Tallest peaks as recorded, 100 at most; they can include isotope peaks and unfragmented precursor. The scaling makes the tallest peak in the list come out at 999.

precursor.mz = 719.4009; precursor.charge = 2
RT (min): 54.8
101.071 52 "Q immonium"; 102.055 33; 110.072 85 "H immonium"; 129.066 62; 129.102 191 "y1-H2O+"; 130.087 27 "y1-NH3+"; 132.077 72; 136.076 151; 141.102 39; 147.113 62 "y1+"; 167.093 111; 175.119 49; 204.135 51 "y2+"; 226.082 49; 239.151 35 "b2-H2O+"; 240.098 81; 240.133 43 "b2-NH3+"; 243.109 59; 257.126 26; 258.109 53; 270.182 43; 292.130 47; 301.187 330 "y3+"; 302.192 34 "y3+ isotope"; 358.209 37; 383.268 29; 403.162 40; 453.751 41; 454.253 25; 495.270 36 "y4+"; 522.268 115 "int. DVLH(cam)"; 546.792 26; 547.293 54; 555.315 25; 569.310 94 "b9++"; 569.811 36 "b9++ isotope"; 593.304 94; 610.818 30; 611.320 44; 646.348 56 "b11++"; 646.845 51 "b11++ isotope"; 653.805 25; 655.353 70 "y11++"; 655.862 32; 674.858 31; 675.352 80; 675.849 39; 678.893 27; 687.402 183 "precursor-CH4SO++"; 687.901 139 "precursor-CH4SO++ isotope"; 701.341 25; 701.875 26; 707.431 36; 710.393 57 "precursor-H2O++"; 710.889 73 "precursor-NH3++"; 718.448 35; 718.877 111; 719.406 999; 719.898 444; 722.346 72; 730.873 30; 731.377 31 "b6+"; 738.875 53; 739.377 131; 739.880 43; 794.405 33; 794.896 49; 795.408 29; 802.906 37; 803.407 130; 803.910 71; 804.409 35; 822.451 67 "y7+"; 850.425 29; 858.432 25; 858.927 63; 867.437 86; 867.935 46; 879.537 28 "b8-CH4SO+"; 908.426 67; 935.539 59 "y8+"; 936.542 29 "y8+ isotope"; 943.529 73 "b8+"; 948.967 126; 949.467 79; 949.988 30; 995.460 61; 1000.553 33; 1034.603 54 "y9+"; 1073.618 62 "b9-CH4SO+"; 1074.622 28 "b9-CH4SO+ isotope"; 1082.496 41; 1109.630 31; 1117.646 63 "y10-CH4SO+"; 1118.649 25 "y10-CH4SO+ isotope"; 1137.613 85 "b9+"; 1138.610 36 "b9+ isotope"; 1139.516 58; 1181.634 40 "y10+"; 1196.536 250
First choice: KQM(ox)VIDVLH(cam)PGK (90%)
Modifications: oxidation on M3 and carbamidomethylation on H9 | Calculated monoisotopic mass: 1436.7810 Da | Matched intensity: 33% | Bonds covered: 10 of 11 | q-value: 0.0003 | Taxon: Homo sapiens | Observed mass: 1436.787 Da | Residues whose order the peaks leave open: V7-L8

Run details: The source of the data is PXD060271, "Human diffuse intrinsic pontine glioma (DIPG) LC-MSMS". In terms of species, the sample is from Homo sapiens. Proteolysis: trypsin. The instrument was Q Exactive HF, and the fragmentation method was HCD.